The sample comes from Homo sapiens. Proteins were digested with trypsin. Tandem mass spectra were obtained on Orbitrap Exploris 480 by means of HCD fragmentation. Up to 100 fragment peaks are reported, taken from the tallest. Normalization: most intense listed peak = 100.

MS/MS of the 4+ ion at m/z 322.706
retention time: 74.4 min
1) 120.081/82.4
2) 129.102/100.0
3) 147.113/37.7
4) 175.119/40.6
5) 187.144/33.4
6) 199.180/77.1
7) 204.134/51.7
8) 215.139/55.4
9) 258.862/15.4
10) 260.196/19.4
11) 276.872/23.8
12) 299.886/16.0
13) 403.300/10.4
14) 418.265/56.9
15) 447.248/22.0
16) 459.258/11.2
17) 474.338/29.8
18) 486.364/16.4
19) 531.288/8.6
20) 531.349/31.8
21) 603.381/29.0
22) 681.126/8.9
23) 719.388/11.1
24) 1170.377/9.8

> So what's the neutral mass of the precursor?
(m/z − 1.00728) × 4 = 1286.795 Da.

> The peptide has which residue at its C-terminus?
Lysine, K.

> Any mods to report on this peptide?
None to report.

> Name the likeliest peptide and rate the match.
TLFPLIEAKKK (99%)

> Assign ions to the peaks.
147.113 is y1; 403.300 is y3; 474.338 is y4; 603.381 is y5; 215.139 is b2; 459.258 is b4; 129.102 is y1-H2O; 187.144 is a2; 120.081 is imm. F

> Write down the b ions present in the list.
b2 and b4.

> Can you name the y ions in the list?
y1, y3, y4 and y5.